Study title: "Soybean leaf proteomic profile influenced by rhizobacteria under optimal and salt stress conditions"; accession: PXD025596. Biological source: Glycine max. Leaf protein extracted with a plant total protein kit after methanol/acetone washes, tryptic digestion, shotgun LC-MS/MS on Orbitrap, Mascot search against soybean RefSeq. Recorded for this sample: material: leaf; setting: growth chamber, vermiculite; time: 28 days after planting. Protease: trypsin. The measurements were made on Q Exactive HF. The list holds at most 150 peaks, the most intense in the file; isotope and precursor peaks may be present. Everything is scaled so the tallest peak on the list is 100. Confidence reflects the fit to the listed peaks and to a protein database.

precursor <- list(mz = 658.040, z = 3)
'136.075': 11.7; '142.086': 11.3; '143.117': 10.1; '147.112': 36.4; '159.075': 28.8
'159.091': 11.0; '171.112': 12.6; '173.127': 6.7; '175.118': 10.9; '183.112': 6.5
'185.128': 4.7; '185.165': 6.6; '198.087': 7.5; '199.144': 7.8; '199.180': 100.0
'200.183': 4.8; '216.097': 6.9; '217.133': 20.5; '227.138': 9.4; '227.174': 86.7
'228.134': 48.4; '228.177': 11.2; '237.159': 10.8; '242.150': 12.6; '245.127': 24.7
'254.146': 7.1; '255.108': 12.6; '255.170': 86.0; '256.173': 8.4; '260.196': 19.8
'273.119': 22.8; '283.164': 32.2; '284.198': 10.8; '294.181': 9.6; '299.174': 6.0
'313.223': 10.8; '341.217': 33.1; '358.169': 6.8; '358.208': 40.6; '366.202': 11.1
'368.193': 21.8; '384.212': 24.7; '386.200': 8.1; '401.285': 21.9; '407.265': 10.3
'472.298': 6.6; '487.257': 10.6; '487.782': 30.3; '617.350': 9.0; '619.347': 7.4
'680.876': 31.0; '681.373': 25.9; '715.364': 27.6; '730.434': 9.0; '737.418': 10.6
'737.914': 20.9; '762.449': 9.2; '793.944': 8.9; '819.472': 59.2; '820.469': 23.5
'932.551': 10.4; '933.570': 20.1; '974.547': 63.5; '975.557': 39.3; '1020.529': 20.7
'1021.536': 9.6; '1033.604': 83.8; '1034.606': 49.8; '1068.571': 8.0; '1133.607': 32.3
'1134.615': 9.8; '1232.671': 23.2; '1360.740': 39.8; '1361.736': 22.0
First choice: SAGGLLIGAVLNMRPDLFK - 0.99
PTMs: none
Formula: C89H150N24O24S
Organism: Glycine max
Observed mass: 1971.098 Da
Peak labels: 228.134 = GGL internal, 358.208 = a5, 1360.740 = y12, 147.112 = y1, 341.217 = GGLL internal, 1133.607 = y9, 680.876 = y12²⁺, 159.075 = b2, 681.373 = y12²⁺ iso1, 1232.671 = y10, 273.119 = b4, 1361.736 = y12 iso1, 368.193 = b5-H2O, 1020.529 = y8, 255.108 = b4-H2O, 242.150 = IGA internal, 284.198 = GLL internal, 737.418 = y13²⁺, 407.265 = y3, 1134.615 = y9 iso1, 294.181 = y2, 1021.536 = y8 iso1, 793.944 = y14²⁺, 386.200 = b5, 198.087 = b3-H2O, 619.347 = y5, 216.097 = b3